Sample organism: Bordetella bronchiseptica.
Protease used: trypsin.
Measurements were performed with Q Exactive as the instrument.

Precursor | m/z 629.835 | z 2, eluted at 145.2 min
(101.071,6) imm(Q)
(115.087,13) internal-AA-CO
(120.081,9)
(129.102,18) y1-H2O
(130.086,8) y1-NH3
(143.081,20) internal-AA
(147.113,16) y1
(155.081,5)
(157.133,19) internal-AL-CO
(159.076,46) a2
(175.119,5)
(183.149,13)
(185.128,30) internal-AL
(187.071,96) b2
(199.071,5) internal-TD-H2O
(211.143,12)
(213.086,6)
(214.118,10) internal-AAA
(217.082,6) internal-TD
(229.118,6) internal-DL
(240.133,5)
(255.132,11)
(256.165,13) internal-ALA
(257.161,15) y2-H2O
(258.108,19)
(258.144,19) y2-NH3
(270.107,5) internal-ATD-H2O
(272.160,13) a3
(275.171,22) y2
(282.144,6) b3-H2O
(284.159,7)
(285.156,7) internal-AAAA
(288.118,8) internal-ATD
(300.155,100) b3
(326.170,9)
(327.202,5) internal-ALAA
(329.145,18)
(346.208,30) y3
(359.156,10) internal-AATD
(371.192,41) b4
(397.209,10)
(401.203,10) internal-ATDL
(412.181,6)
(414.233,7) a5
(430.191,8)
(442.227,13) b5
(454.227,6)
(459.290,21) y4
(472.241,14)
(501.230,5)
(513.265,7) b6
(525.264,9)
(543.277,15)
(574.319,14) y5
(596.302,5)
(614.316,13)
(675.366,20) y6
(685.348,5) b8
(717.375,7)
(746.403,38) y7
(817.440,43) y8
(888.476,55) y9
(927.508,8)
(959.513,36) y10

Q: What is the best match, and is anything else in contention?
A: {"DALAAAATDLAQK": "99%"}

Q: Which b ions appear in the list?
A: b2, b3, b4, b5, b6 and b8.

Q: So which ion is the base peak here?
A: m/z 300.155, ion b3, the first 3 residues (DAL), charge 1+.